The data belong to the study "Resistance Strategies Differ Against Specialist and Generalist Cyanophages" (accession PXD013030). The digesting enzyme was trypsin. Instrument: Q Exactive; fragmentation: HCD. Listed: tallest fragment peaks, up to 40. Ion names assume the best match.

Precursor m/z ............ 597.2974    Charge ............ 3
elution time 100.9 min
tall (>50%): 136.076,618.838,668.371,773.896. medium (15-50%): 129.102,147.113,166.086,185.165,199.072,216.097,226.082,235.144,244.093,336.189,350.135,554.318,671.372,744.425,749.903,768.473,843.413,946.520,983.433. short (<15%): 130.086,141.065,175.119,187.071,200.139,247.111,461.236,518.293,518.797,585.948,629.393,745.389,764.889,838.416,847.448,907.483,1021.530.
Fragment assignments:
- 147.113: y1
- 461.236: y4
- 671.372: y6
- 336.189: y6++
- 745.389: y13++
- 773.896: y14++
- 838.416: y15++
- 244.093: b2
- 129.102: y1-H2O
- 130.086: y1-NH3
- 764.889: y14-H2O++
- 226.082: b2-H2O
- 216.097: a2
Leading candidate: NEGTERPFTSPLNAEK (0.90)
Formula: C76H120N22O28 | Theoretical neutral mass: 1788.8642 Da | Precursor mass error: +3.4 ppm | Intensity explained: 33% | Cleavages seen: 6 of 15 | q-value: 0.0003